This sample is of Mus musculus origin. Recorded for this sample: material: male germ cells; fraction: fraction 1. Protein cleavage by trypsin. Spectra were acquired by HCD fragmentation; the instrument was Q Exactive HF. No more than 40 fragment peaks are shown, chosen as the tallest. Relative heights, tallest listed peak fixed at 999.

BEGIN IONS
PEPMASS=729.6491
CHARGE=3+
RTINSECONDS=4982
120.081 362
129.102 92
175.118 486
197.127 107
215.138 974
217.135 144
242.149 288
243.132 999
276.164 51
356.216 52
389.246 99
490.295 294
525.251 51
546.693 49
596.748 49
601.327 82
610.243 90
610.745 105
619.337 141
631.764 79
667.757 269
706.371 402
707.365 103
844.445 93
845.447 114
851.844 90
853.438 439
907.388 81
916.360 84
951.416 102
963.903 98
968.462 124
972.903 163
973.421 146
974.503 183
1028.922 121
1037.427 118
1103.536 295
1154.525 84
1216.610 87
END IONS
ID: IEIESFFEGEDFSETLTR, carrying a calcium ion in place of two protons (+37.947 Da) at an undetermined site
ID confidence: 90%
Also possible: -
Source protein: Endoplasmic reticulum chaperone BiP (Hspa5, P20029) | Observed mass: 2185.925 Da
Fragment assignments: 175.118 -> y1, 276.164 -> y2, 389.246 -> y3, 490.295 -> y4, 619.337 -> y5, 706.371 -> y6, 853.438 -> y7, 968.462 -> y8, 1154.525 -> y10, 851.844 -> y14 2+, 916.360 -> y15 2+, 972.903 -> y16 2+, 1037.427 -> y17 2+, 243.132 -> b2, 356.216 -> b3, 601.327 -> y5-H2O, 963.903 -> y16-H2O 2+, 1028.922 -> y17-NH3 2+, 215.138 -> a2, 120.081 -> imm(F)